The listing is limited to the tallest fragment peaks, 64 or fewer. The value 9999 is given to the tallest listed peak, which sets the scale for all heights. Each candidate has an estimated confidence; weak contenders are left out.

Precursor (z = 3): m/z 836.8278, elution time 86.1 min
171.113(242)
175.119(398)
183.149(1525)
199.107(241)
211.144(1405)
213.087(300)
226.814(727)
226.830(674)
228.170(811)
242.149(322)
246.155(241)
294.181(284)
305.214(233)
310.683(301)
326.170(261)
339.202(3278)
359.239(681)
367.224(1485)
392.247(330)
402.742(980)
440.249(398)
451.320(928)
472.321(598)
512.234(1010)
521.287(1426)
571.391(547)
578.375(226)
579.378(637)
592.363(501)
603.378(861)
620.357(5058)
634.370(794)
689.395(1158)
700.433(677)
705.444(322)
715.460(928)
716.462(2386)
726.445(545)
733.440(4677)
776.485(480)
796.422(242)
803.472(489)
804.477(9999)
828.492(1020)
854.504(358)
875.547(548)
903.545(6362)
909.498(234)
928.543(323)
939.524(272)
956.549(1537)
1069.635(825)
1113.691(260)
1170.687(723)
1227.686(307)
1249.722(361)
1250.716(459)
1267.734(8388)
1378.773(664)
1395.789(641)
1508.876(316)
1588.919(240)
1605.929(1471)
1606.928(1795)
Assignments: {"y1": 175.119, "y2": 246.155, "y3": 359.239, "y4": 472.321, "y5": 571.391, "y6": 700.433, "y7": 828.492, "y8": 956.549, "y9": 1069.635, "y10": 1170.687, "y11": 1267.734, "y11²⁺": 634.370, "y12": 1395.789, "y13": 1508.876, "y14": 1605.929, "y14²⁺": 803.472, "b1": 392.247, "b2": 521.287, "b3": 620.357, "b4": 733.440, "b5": 804.477, "b6": 903.545, "b8": 1113.691, "y8-NH3": 939.524, "y11-H2O": 1249.722, "y11-NH3": 1250.716, "y12-NH3": 1378.773, "y12-H2O²⁺": 689.395, "a3": 592.363, "a4": 705.444, "a5": 776.485, "a6": 875.547, "AV internal": 171.113, "PL-CO internal": 183.149, "PT internal": 199.107, "PL internal": 211.144, "LQ internal": 242.149, "PLQ internal": 339.202, "LQPT internal": 440.249, "intact tag": 305.214, "y14+i": 1606.928}
Top hit: (+304.21)-SEVLAVPLQPTLQQEVILAR
How sure: 99%
Also possible: none in contention
Modifications: a TMTpro tag on the N-terminus | Monoisotopic mass: 2507.4648 Da | Matched intensity: 80% | Cleavages seen: 19 of 19 | Precursor neutral mass: 2507.462 Da | Order not fixed by the main ion series: none
Looks chimeric with: (+304.21)-QVAIPDIADLTSEQFQK(+304.21) (3+), giving y1 451.320, y2 579.378, b3 603.378, b4 716.462, y3 726.445, y4 854.504, b6 928.543, b9 1227.686

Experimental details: The protein sample was treated with trypsin for digestion. Measured on Orbitrap Fusion Lumos.